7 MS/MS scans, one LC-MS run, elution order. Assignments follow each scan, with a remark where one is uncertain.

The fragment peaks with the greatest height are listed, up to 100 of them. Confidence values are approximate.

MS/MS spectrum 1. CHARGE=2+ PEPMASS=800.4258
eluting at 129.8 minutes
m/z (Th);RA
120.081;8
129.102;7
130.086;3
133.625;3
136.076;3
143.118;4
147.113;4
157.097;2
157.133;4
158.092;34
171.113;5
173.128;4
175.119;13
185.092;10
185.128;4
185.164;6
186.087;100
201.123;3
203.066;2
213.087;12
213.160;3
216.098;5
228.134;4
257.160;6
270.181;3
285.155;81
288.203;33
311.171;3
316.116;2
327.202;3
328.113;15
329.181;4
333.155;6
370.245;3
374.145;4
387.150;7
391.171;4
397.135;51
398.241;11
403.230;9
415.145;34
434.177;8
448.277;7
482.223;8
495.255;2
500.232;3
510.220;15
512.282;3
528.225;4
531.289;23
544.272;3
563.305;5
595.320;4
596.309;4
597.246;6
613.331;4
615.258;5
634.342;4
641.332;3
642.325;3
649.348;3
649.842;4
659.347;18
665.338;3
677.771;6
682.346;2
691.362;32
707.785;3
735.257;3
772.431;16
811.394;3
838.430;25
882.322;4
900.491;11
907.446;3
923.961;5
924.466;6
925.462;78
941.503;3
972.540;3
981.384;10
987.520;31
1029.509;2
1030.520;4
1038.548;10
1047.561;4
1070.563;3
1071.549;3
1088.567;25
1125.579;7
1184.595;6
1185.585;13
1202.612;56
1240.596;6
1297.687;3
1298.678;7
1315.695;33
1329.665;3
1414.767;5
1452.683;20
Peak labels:
| m/z | ion |
|---|---|
| 175.12 | y1 |
| 288.20 | y2 |
| 403.23 | y3 |
| 531.29 | y5 |
| 659.35 | y6 |
| 772.43 | y7 |
| 900.49 | y8 |
| 987.52 | y9 |
| 1088.57 | y10 |
| 1202.61 | y11 |
| 1315.70 | y12 |
| 1414.77 | y13 |
| 186.09 | b2 |
| 285.16 | b3 |
| 398.24 | b4 |
| 512.28 | b5 |
| 613.33 | b6 |
| 941.50 | b9 |
| 641.33 | y6-H2O |
| 642.33 | y6-NH3 |
| 1070.56 | y10-H2O |
| 1071.55 | y10-NH3 |
| 1184.60 | y11-H2O |
| 1185.59 | y11-NH3 |
| 1297.69 | y12-H2O |
| 1298.68 | y12-NH3 |
| 649.35 | y12-H2O++ |
| 649.84 | y12-NH3++ |
| 495.26 | b5-NH3 |
| 595.32 | b6-H2O |
| 596.31 | b6-NH3 |
| 682.35 | b7-H2O |
| 811.39 | b8-NH3 |
| 158.09 | a2 |
| 257.16 | a3 |
| 370.25 | a4 |
| 143.12 | int AV-CO |
| 171.11 | int AV |
| 185.16 | int VI-CO |
| 213.16 | int VI |
| 216.10 | int NT |
| 228.13 | int IN |
| 311.17 | int INT-H2O |
| 327.20 | int VIN |
| 329.18 | int INT |
Best candidate: (+57.02)-GAVINTSQLQGADLR
Probability: 0.60
Next best: other (0.40)
Measured neutral mass: 1598.837 Da

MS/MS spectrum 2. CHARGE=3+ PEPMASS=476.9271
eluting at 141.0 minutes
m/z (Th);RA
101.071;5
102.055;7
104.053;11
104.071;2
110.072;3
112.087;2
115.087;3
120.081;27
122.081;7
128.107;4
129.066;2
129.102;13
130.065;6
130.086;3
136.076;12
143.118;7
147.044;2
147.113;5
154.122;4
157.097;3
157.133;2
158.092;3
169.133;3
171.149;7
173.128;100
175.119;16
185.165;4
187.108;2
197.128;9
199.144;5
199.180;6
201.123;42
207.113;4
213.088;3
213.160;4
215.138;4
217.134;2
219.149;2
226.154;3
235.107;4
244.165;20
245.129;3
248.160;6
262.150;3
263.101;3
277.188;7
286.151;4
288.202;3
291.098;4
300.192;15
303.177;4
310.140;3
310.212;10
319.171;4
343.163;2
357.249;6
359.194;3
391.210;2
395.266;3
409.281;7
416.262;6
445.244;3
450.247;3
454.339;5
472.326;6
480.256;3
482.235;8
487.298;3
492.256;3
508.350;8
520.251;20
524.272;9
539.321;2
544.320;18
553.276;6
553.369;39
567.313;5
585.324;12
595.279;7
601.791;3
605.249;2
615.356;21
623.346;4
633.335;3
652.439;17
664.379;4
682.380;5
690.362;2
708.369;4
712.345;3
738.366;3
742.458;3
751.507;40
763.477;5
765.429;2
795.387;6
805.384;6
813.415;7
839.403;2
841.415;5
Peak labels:
| m/z | ion |
|---|---|
| 175.12 | y1 |
| 303.18 | y2 |
| 416.26 | y3 |
| 487.30 | y4 |
| 544.32 | y5 |
| 615.36 | y6 |
| 585.32 | b5 |
| 682.38 | b6 |
| 813.42 | b7 |
| 158.09 | y1-NH3 |
| 286.15 | y2-NH3 |
| 567.31 | b5-H2O |
| 101.07 | Q immonium |
| 104.05 | M immonium |
| 112.09 | R-NH3 immonium |
Best candidate: KDLLDPMAGALQR as its M+1 isotope
Probability: 0.99
Next best: none
Modifications: none
Calculated monoisotopic mass: 1426.7602 Da
Measured neutral mass: 1427.759 Da (M+1 peak)

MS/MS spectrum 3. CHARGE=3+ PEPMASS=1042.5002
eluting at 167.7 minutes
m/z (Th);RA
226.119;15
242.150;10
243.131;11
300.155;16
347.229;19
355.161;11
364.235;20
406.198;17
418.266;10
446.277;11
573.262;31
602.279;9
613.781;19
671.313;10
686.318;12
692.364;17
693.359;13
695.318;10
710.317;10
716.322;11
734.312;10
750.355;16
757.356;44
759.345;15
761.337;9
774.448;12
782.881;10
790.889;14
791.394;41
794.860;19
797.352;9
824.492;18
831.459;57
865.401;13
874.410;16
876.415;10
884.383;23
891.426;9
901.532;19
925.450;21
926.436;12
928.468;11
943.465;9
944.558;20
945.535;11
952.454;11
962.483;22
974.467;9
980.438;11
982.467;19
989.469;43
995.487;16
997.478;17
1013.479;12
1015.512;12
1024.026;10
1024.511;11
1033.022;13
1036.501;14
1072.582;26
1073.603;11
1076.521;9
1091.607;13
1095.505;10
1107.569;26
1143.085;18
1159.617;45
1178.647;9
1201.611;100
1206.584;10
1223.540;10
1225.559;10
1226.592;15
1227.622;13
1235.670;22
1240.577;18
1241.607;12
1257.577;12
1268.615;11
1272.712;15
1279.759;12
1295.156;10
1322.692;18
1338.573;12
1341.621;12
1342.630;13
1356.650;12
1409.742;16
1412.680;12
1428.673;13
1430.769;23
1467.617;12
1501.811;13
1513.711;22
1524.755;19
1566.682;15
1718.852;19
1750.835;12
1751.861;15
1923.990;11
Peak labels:
| m/z | ion |
|---|---|
| 573.26 | y5 |
| 710.32 | y6 |
| 797.35 | y7 |
| 884.38 | y8 |
| 997.48 | y9 |
| 1240.58 | y11 |
| 1341.62 | y12 |
| 671.31 | y12++ |
| 1412.68 | y13 |
| 1513.71 | y14 |
| 757.36 | y14++ |
| 1241.61 | y23++ |
| 1342.63 | y25++ |
| 1428.67 | b16 |
| 750.36 | b17++ |
| 943.47 | b21++ |
| 980.44 | y9-NH3 |
| 1223.54 | y11-NH3 |
| 926.44 | y18-NH3++ |
| 982.47 | y19-H2O++ |
| 1268.62 | b27-NH3++ |
| 1036.50 | p-H2O+++ |
| 300.16 | int ELG |
Best candidate: AAGAGGGTTAK(+57.02)DELGNAITATGWLSSHPEGDR
Probability: 0.15
Next best: AAGAGGGTTAKDE(+57.02)LGNAITATGWLSSHPEGDR (0.10); AAGAGGGTTAKD(+57.02)ELGNAITATGWLSSHPEGDR (0.10); other (0.65)
The fragments leave the site open.
Measured neutral mass: 3124.479 Da

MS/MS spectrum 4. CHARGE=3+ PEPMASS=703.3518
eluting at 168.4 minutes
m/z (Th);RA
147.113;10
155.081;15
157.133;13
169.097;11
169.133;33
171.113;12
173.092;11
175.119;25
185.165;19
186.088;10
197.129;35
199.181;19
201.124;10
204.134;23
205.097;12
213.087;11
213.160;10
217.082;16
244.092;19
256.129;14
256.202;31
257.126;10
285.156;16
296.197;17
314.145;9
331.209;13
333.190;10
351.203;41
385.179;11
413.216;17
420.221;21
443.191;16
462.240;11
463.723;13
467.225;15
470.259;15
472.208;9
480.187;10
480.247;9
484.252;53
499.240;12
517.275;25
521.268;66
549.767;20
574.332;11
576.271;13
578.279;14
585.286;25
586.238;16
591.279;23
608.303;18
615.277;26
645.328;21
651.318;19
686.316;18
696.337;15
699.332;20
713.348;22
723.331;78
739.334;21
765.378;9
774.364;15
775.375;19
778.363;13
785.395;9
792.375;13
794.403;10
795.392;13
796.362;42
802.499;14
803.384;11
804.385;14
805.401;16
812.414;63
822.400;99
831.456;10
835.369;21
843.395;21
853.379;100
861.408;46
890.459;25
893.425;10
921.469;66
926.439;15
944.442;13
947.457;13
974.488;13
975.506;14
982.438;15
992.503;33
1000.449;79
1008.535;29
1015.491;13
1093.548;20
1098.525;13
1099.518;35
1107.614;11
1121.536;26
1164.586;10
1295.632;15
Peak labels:
| m/z | ion |
|---|---|
| 204.13 | y1 |
| 351.20 | y2 |
| 480.25 | y3 |
| 608.30 | y4 |
| 723.33 | y5 |
| 822.40 | y6 |
| 921.47 | y7 |
| 992.50 | y8 |
| 1093.55 | y9 |
| 1164.59 | y10 |
| 651.32 | y17+++ |
| 285.16 | b3 |
| 413.22 | b4 |
| 484.25 | b5 |
| 696.34 | b7 |
| 843.40 | b8 |
| 944.44 | b9 |
| 1015.49 | b10 |
| 333.19 | y2-H2O |
| 462.24 | y3-H2O |
| 591.28 | y4-NH3 |
| 804.39 | y6-H2O |
| 974.49 | y8-H2O |
| 467.23 | b5-NH3 |
| 926.44 | b9-H2O |
| 1098.53 | b11-H2O |
| 314.15 | int GQQ |
Best candidate: VGQQAPDFTATAVVDQEFK(+57.02)
Probability: 0.70
Next best: other (0.30)
Measured neutral mass: 2107.034 Da

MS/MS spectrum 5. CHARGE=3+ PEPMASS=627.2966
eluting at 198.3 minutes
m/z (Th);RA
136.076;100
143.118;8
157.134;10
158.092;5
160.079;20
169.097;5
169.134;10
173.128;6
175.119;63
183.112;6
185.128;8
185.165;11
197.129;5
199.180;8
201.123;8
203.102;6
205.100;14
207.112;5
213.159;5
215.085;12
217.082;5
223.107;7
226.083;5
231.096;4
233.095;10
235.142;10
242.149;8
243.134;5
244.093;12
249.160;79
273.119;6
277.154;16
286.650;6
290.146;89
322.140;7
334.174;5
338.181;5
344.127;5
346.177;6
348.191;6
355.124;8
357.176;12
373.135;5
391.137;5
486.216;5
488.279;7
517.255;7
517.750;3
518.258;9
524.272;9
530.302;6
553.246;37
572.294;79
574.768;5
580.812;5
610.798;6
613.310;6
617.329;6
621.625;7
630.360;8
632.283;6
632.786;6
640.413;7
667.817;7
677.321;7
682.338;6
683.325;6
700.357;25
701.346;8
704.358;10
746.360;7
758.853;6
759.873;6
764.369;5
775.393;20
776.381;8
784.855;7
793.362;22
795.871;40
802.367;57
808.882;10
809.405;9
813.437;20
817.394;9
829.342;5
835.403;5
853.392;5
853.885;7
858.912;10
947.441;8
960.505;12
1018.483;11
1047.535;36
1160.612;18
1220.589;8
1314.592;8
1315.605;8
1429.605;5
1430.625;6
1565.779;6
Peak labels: none
Best candidate: unassigned
Measured neutral mass: 1878.868 Da

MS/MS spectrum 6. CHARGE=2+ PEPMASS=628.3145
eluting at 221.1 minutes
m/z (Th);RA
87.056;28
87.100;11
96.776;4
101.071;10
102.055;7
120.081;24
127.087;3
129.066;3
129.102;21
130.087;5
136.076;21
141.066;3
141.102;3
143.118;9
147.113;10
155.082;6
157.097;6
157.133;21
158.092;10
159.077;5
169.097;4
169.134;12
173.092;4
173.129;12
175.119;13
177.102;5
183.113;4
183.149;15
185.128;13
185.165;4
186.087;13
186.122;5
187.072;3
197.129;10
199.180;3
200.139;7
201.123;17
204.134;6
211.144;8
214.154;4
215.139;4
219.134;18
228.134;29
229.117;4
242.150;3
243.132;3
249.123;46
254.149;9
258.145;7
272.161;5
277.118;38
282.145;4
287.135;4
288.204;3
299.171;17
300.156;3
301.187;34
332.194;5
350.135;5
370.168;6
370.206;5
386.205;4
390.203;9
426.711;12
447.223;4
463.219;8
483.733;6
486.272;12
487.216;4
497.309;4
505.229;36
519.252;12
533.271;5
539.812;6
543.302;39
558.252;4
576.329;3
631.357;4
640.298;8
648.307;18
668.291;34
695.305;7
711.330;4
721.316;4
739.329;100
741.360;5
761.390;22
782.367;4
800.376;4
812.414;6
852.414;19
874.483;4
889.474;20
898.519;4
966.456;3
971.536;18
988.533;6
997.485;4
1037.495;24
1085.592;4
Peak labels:
| m/z | ion |
|---|---|
| 219.13 | y2 |
| 277.12 | b2 |
| 390.20 | b3 |
| 505.23 | b4 |
| 668.29 | b5 |
| 739.33 | b6 |
| 852.41 | b7 |
| 966.46 | b8 |
| 1037.50 | b9 |
| 201.12 | y2-H2O |
| 272.16 | y3-H2O |
| 386.21 | y4-H2O |
| 487.22 | b4-H2O |
| 721.32 | b6-H2O |
| 249.12 | a2 |
| 640.30 | a5 |
| 711.33 | a6 |
| 299.17 | int AIN |
| 350.14 | int DYA |
| 370.21 | int AINA |
| 463.22 | int LDYA |
| 87.06 | N immonium |
| 136.08 | Y immonium |
Best candidate: (+26.02)-SYLDYAINALS
Probability: 0.90
Next best: none
Modifications: an acetaldehyde adduct on the N-terminus
Calculated monoisotopic mass: 1254.6132 Da
Measured neutral mass: 1254.614 Da

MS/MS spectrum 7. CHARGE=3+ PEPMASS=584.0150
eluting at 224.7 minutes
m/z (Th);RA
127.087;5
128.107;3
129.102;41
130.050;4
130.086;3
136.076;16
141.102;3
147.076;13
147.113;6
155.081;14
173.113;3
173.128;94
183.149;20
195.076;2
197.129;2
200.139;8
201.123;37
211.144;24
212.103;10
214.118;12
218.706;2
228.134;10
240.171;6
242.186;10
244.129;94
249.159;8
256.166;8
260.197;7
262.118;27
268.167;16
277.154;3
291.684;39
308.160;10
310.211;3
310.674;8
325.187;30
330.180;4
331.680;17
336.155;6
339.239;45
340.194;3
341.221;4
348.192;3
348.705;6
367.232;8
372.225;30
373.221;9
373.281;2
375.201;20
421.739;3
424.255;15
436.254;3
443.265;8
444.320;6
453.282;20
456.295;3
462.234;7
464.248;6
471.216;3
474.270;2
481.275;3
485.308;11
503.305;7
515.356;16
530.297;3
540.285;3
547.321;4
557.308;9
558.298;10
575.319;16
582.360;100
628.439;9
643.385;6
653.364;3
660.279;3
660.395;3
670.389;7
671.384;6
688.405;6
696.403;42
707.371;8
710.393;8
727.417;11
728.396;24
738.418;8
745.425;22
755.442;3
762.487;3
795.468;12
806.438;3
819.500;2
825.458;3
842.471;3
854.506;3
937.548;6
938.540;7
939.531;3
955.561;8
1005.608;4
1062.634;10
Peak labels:
| m/z | ion |
|---|---|
| 147.08 | y1 |
| 244.13 | y2 |
| 372.23 | y3 |
| 485.31 | y4 |
| 582.36 | y5 |
| 291.68 | y5++ |
| 696.40 | y6 |
| 348.71 | y6++ |
| 795.47 | y7 |
| 1005.61 | y9 |
| 503.31 | y9++ |
| 1062.63 | y10 |
| 201.12 | b2 |
| 348.19 | b3 |
| 462.23 | b4 |
| 575.32 | b5 |
| 688.41 | b6 |
| 745.43 | b7 |
| 842.47 | b8 |
| 955.56 | b9 |
| 130.05 | y1-NH3 |
| 340.19 | y6-NH3++ |
| 330.18 | b3-H2O |
| 557.31 | b5-H2O |
| 670.39 | b6-H2O |
| 727.42 | b7-H2O |
| 728.40 | b7-NH3 |
| 937.55 | b9-H2O |
| 938.54 | b9-NH3 |
| 173.13 | a2 |
| 547.32 | a5 |
| 127.09 | int GP-CO |
| 155.08 | int GP |
| 183.15 | int PL-CO |
| 200.14 | int NL-CO |
| 211.14 | int PL |
| 212.10 | int NP |
| 214.12 | int VN |
| 228.13 | int NL |
| 242.19 | int LK |
| 262.12 | int FN |
| 268.17 | int LGP |
| 310.21 | int PLV |
| 325.19 | int NPL |
| 339.24 | int PLK |
| 367.23 | int GPLV |
| 375.20 | int FNL |
| 424.26 | int PLVN |
| 453.28 | int NPLK |
| 474.27 | int VFNL |
Best candidate: TVFNLLGPLVNPLKPQ
Probability: 0.99
Next best: none
Modifications: none
Calculated monoisotopic mass: 1749.0189 Da
Measured neutral mass: 1749.023 Da

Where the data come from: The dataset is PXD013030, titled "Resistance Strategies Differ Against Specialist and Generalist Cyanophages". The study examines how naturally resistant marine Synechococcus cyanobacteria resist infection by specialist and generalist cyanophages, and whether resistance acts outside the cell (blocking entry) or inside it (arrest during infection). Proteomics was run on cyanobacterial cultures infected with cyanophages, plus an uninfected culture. The sample: organism: Synechococcus; treatment: cyanophage infection. enzyme=trypsin. Data were collected with HCD fragmentation on Q Exactive.